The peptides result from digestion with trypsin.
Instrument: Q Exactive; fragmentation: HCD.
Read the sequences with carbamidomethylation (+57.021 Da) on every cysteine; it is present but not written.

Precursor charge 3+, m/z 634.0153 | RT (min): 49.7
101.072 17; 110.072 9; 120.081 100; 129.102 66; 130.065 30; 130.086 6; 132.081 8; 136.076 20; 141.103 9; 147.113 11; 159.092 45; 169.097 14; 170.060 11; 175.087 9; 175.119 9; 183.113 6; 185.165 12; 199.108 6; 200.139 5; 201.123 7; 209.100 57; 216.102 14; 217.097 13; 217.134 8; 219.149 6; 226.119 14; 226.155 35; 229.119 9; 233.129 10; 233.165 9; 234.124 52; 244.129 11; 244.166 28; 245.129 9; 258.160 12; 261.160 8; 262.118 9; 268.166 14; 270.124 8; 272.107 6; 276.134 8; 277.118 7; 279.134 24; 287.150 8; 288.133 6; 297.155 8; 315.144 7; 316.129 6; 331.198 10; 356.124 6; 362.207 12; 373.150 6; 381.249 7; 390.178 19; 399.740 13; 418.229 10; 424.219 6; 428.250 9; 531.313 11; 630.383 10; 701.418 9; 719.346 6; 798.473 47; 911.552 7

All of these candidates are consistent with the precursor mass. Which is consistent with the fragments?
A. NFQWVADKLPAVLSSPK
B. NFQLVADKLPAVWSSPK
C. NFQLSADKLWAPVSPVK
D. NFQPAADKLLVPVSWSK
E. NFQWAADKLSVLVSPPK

NFQWVADKLPAVLSSPK, choice A.

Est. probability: 0.99
Fragment assignments: 101.072: immonium Q; 120.081: immonium F; 129.102: y1-H2O; 130.086: y1-NH3; 147.113: y1; 159.092: immonium W; 226.155: y2-H2O; 234.124: a2; 244.166: y2; 262.118: b2; 268.166: internal-PAV; 331.198: y3; 373.150: b3-NH3; 381.249: internal-LPAV; 390.178: b3; 399.740: y8^2; 418.229: y4; 428.250: internal-ADKL; 531.313: y5; 630.383: y6; 701.418: y7; 798.473: y8; 911.552: y9